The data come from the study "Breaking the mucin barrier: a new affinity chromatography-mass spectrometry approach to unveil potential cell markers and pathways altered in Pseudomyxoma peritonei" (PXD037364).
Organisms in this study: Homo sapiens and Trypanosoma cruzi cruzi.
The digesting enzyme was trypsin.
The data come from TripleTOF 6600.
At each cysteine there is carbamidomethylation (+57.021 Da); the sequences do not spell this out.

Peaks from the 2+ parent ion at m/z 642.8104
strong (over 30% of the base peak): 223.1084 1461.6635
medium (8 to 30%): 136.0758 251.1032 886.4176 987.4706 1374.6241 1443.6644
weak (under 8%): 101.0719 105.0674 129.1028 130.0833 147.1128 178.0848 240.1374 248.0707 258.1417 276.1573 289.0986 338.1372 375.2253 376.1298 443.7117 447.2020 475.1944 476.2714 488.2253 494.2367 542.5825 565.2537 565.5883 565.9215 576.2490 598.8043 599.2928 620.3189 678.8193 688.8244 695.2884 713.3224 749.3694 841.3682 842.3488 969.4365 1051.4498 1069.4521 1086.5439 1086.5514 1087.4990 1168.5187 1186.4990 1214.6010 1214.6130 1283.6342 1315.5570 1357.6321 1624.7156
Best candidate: KESMGFEELSK (confidence 0.90)
Modifications: none | Formula: C55H89N13O20S | Calculated mass: 1283.6068 Da | Share of listed intensity explained: 3% | From protein: Centrosomal protein of 295 kDa (CEP295, Q9C0D2) | Residues: 2276-2286 | Measured neutral mass: 1283.606 Da | Residues the ladder does not order: K1-E2, S3-E7, E8-S10
Fragment annotation: 147.1128: y1 | 476.2714: y4 | 258.1417: b2 | 129.1028: y1-H2O | 240.1374: b2-H2O